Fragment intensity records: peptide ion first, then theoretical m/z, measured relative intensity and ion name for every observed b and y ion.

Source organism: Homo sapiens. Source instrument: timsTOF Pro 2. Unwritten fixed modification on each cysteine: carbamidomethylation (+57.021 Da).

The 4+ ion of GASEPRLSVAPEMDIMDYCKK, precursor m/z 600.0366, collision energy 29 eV
275.208	56	y2
435.238	35	y3
533.288	84	b11(2+)
598.294	100	b6
666.785	52	y10(2+)
713.329	51	y5
715.312	43	y11(2+)
750.830	14	y12(2+)
798.410	50	b8
800.364	58	y13(2+)
1072.480	71	y8
1203.521	34	y9
1332.563	12	y10

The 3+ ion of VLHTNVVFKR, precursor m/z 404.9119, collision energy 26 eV
303.214	100	y2
350.219	39	b3
450.282	18	y3
549.351	65	y4
565.309	25	b5
648.419	78	y5
664.378	47	b6
762.462	12	y6
863.510	24	y7

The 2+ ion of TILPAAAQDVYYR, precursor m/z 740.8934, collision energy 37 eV
600.314	54	y4
715.341	50	y5
843.400	34	y6
914.437	100	y7
985.474	30	y8
1056.511	27	y9
1153.564	81	y10

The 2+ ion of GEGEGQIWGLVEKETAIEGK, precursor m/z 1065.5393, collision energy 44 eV
204.134	75	y2
333.177	20	y3
446.261	38	y4
517.298	22	y5
558.215	18	b6
618.346	56	y6
671.299	18	b7
747.388	18	y7
857.379	100	b8
1103.594	87	y10
1126.553	18	b11
1216.678	38	y11
1255.595	53	b12
1273.700	78	y12
1459.779	18	y13
1572.863	40	y14
1613.781	20	b15

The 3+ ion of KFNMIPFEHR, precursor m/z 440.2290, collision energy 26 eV
312.178	53	y2
390.214	45	b3
441.220	57	y3
521.254	39	b4
522.258	39	y8(2+)
588.289	44	y4
634.338	12	b5
685.342	100	y5

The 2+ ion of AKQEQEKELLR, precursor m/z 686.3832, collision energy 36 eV
328.198	82	b3
401.287	100	y3
457.241	75	b4
530.330	95	y4
585.299	70	b5
658.425	39	y5
714.342	44	b6
787.467	46	y6
915.526	77	y7
1044.568	40	y8
1172.627	46	y9

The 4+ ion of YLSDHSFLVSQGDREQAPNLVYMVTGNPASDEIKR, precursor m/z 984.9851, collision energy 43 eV
303.214	49	y2
409.722	48	y7(2+)
458.248	86	y8(2+)
543.781	13	y10(2+)
545.341	64	y4
575.282	46	b10(2+)
594.304	24	y11(2+)
643.839	45	y12(2+)
747.400	11	y6
840.425	81	y15(2+)
915.489	22	y8
967.456	34	b17(2+)
1002.515	11	y18(2+)
1029.532	73	y9
1073.003	82	b19(2+)
1086.554	12	y10
1129.545	81	b20(2+)
1179.080	21	b21(2+)
1187.601	49	y11
1260.611	100	b22(2+)
1286.670	11	y12
1326.132	16	b23(2+)
1426.190	26	b25(2+)
1580.774	22	y14

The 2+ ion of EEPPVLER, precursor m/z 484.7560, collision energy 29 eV
304.162	51	y2
356.145	71	b3
417.246	100	y3
516.314	45	y4
552.266	47	b5

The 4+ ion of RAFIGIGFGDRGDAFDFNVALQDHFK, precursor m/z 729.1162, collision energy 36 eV
536.283	66	y9(2+)
545.319	51	b5
546.267	100	y4
674.326	34	y5
681.849	91	b13(2+)
715.425	68	b7
787.410	27	y6
790.902	32	b15(2+)
848.416	69	b16(2+)
858.447	16	y7
921.950	68	b17(2+)
978.971	36	b18(2+)

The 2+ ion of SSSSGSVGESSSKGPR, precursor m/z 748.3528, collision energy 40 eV
329.193	17	y3
631.352	54	y6
718.384	100	y7
904.448	46	y9
1003.517	37	y10
1090.549	19	y11
1147.570	39	y12

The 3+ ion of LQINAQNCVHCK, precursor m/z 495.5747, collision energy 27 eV
444.202	29	y3
473.205	47	y7(2+)
543.271	31	y4
565.745	38	y9(2+)
622.287	82	y10(2+)
703.301	100	y5
817.344	13	y6
945.403	36	y7
1016.440	31	y8